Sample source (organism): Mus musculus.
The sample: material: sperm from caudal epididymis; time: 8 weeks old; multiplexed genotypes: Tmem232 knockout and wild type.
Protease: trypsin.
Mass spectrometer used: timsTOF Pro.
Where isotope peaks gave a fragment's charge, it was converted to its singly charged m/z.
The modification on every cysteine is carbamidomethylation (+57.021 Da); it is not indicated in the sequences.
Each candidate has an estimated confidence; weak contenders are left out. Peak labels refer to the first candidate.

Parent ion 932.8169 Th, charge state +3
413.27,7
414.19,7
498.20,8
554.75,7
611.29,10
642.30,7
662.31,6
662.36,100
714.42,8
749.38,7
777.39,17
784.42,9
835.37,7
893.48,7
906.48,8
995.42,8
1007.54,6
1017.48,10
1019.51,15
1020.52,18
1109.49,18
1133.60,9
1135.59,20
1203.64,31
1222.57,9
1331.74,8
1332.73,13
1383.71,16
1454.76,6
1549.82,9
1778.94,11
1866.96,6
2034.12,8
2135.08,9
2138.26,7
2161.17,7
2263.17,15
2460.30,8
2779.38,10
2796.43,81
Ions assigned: 662.36: y5, 2796.43: p, 1203.64: y10, 777.39: y6, 1019.51: y8, 611.29: b11²⁺, 2135.08: b19, 498.20: b9²⁺, 995.42: b9, 1331.74: y11, 2161.17: y18, 835.37: b8, 554.75: b10²⁺
Proposed peptide: GFMDGKQACILMIKALELDPNLYR (confidence 90%)
Calculated monoisotopic mass: 2795.4172 Da; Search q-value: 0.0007; Protein: Myosin-11 (Myh11, O08638); Protein's organism: Mus musculus; Observed mass: 2795.429 Da